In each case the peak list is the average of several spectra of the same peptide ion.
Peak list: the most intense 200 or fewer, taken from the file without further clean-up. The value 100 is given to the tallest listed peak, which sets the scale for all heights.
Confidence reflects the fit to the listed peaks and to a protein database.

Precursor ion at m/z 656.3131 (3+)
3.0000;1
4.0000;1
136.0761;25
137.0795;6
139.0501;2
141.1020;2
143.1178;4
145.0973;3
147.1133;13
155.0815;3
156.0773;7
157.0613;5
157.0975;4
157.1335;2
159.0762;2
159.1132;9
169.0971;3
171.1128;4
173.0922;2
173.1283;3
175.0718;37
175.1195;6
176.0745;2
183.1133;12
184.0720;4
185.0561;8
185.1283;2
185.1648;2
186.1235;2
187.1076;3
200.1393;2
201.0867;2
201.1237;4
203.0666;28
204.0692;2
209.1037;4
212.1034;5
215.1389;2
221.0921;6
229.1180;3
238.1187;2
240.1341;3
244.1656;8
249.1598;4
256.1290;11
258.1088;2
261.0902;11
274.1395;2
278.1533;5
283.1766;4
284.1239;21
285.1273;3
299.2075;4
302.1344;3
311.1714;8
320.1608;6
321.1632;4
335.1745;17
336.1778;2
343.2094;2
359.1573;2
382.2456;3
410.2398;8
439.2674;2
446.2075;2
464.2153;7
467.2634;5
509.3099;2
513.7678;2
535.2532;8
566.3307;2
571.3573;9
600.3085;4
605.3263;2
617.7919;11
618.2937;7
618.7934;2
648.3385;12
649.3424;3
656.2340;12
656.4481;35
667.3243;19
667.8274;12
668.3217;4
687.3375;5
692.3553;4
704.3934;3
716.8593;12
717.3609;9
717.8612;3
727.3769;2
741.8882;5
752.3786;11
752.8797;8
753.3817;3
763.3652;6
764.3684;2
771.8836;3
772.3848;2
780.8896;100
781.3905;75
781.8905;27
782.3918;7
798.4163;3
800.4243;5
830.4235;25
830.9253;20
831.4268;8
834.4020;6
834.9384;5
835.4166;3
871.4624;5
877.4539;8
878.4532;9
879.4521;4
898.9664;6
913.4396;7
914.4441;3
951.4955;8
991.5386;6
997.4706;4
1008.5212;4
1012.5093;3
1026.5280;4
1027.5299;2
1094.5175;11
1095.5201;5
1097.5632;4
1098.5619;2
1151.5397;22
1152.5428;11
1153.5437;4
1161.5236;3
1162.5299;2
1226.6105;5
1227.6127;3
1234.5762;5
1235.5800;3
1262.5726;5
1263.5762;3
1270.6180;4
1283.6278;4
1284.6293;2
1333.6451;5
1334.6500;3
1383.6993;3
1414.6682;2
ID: DSVGAVVM(+57.02)GPYADLAEGMK
Probability correct: 0.99
Monoisotopic mass: 1965.9176 Da | Share of listed intensity explained: 27% | Protein match: ATP synthase subunit alpha (atpA, P0ABB0) | Residues: 69-87 | Protein's organism: Escherichia coli | Residues the ladder does not order: D1-S2, A5-M8
Assigned peaks: 147.1133 y1, 278.1533 y2, 335.1745 y3, 464.2153 y4, 535.2532 y5, 648.3385 y6, 763.3652 y7, 834.4020 y8, 997.4706 y9, 1094.5175 y10, 1151.5397 y11, 203.0666 b2, 302.1344 b3, 359.1573 b4, 446.2075 y4-H2O, 185.0561 b2-H2O, 284.1239 b3-H2O, 1414.6682 b14-H2O, 175.0718 a2, 274.1395 a3, 258.1088 int(AEG), 136.0761 imm. Y, 137.0795 imm. Y M+1, 176.0745 a2 M+1, 204.0692 b2 M+1, 285.1273 b3-H2O M+1, 336.1778 y3 M+1, 649.3424 y6 M+1, 764.3684 y7 M+1, 835.4166 y8 M+1, 1095.5201 y10 M+1, 1152.5428 y11 M+1, 1153.5437 y11 M+2

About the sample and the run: The sample under study is from Escherichia coli. The fragments were produced by HCD.